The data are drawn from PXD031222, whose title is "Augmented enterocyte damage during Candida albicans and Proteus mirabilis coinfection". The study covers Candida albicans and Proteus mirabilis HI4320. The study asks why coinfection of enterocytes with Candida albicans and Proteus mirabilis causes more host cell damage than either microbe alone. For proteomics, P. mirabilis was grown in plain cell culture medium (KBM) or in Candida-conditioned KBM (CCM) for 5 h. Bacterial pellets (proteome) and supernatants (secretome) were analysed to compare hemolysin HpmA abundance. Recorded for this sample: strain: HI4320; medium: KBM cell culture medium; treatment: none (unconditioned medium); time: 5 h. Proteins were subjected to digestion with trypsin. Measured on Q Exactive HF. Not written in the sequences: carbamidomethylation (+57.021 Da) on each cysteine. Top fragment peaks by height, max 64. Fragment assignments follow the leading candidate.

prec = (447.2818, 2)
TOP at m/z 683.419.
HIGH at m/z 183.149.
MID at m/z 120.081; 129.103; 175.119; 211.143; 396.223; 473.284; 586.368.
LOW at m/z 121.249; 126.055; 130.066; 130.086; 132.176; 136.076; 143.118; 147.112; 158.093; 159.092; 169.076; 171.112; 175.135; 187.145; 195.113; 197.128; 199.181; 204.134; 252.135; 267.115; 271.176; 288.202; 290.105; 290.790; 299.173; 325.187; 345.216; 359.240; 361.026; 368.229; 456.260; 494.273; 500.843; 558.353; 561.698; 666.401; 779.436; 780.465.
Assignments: 683.42 -> y6, 183.15 -> a2, 175.12 -> y1, 473.28 -> y4, 586.37 -> y5, 211.14 -> b2, 396.22 -> int PLNA, 780.47 -> y7, 325.19 -> int PLN, 158.09 -> y1-NH3, 288.20 -> y2, 359.24 -> y3, 271.18 -> y2-NH3, 456.26 -> y4-NH3, 666.40 -> y6-NH3, 299.17 -> int LNA, 195.11 -> int PP
Leading candidate: LPPLNALR 99%
PTMs: none | Molecular formula: C41H72N12O10 | Share of listed intensity explained: 66% | Bond coverage: 7 of 7 | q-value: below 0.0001 | Protein: Glycine cleavage system transcriptional activator (gcvA, B4F2E9) | Location: 5-12 | Precursor neutral mass: 892.549 Da